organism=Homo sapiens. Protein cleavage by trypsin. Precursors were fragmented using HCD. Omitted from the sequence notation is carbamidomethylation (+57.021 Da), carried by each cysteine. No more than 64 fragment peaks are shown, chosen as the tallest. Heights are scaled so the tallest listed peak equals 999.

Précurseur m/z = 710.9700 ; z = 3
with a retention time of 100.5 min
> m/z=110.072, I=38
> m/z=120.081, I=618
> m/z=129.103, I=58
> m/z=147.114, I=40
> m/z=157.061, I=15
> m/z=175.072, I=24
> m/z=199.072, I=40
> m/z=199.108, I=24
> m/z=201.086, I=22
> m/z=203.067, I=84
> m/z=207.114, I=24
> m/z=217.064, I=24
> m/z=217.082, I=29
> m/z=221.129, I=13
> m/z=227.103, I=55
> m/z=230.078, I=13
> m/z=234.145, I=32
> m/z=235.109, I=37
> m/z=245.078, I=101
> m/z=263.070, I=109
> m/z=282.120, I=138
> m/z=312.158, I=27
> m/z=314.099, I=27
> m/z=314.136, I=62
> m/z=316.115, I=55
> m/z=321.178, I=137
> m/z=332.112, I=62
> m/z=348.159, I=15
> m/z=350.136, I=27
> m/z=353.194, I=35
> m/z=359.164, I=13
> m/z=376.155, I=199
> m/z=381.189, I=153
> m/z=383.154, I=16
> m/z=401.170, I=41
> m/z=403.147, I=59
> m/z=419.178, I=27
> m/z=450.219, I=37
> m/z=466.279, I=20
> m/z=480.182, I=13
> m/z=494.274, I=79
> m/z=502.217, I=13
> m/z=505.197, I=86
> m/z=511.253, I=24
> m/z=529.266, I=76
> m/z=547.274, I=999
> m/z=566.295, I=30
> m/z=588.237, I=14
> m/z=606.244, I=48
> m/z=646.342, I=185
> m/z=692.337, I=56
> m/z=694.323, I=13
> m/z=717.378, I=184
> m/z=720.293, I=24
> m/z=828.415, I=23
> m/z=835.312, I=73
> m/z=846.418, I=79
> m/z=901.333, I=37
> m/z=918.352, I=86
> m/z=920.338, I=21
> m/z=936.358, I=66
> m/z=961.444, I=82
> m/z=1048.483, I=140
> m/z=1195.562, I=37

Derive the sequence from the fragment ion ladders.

The precursor m/z of 710.9700 at charge 3+ translates to a neutral mass of 2129.888 Da.

y ladder from the C-terminus, baseline water + proton = 19.018:
y1 147.114: +128.096 = K
y2 234.145: +87.031 = S
y3 321.178: +87.033 = S
y4 450.219: +129.041 = E
y5 547.274: +97.055 = P
y6 646.342: +99.068 = V
y7 717.378: +71.036 = A
y8 846.418: +129.040 = E
y9 961.444: +115.026 = D
y10 1048.483: +87.039 = S
y11 1195.562: +147.079 = F
Step from the final y ion to the whole peptide (MH+): 935.33 = a stretch of undetermined residues

b ladder as read from the N-terminus, with a proton (1.007) as the base:
b2 263.070: +262.063 = maybe D + M(+15.99), or M + M; order not shown
b3 376.155: +113.085 = L/I
b4 505.197: +129.042 = E
b5 606.244: +101.047 = T
b6 720.293: +114.049 = N
b7 835.312: +115.019 = D
b8 936.358: +101.046 = T

Together the steps give [gap 262.063]LETNDTFSDEAVPESSK, with each open stretch written as its mass. L stands for leucine or isoleucine, which have the same mass.

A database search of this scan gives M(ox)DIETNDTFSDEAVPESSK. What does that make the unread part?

M(ox)D weighs 262.062, for the gap of 262.063.
Peptide mass: 2129.895 Da (calculated).

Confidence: fairly confident
Marked peaks:
| m/z | ion |
|---|---|
| 120.081 | immonium F |
| 129.103 | y(1)-H2O |
| 147.114 | y(1) |
| 157.061 | internal SS-H2O |
| 175.072 | internal SS |
| 199.072 | b(2)-CH4SO |
| 199.108 | internal PE-CO |
| 201.086 | internal EA |
| 203.067 | internal SD |
| 207.114 | internal FS-CO |
| 217.082 | internal DT |
| 227.103 | internal PE |
| 230.078 | internal ND |
| 234.145 | y(2) |
| 235.109 | internal FS |
| 245.078 | internal DE |
| 263.070 | b(2) |
| 312.158 | b(3)-CH4SO |
| 314.099 | internal SDE-H2O |
| 314.136 | internal PES |
| 316.115 | internal DEA |
| 321.178 | y(3) |
| 332.112 | internal SDE |
| 348.159 | a(3) |
| 350.136 | internal FSD |
| 376.155 | b(3) |
| 401.170 | internal PESS |
| 403.147 | internal SDEA |
| 450.219 | y(4) |
| 505.197 | b(4) |
| 529.266 | y(5)-H2O |
| 547.274 | y(5) |
| 588.237 | b(5)-H2O |
| 606.244 | b(5) |
| 646.342 | y(6) |
| 717.378 | y(7) |
| 720.293 | b(6) |
| 828.415 | y(8)-H2O |
| 835.312 | b(7) |
| 846.418 | y(8) |
| 918.352 | b(8)-H2O |
| 936.358 | b(8) |
| 961.444 | y(9) |
| 1048.483 | y(10) |
| 1195.562 | y(11) |